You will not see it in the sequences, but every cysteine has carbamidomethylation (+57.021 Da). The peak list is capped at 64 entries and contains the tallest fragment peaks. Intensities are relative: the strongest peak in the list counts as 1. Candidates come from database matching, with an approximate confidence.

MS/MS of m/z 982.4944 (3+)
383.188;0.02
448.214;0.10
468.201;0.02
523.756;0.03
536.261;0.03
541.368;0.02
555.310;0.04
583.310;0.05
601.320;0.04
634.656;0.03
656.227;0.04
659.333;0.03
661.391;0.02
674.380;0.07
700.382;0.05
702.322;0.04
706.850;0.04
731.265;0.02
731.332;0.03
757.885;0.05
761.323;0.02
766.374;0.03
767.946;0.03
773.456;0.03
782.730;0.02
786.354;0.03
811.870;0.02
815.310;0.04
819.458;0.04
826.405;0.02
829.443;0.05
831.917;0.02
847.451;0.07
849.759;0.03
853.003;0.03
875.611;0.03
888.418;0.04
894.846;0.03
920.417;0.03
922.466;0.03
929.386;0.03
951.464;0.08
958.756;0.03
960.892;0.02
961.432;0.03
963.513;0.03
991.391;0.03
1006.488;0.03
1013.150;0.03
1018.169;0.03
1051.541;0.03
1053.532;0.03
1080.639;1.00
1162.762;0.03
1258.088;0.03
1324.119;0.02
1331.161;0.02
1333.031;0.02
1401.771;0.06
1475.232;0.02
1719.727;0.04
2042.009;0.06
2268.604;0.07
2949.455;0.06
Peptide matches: {"LTGETVVFGFGGTYECFPPLVLIGSER": 0.90}
PTMs: only the fixed ones | Formula: C136H205N31O40S | Error: -2.3 ppm | Measured neutral mass: 2944.461 Da
Fragment annotation: 448.214 -> y4, 674.380 -> y6 +LI, 773.456 -> y7 +V, 1080.639 -> y10 +PPL, 2042.009 -> y18, 601.320 -> b6, 700.382 -> b7 +V, 847.451 -> b8 +F, 1051.541 -> b10 +GF, 831.917 -> y14-NH3^2+, 383.188 -> b4-H2O, 583.310 -> b6-H2O, 829.443 -> b8-H2O, 819.458 -> a8

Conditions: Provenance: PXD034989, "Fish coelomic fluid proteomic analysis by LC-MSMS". Enzyme: trypsin. Data acquired on timsTOF Pro.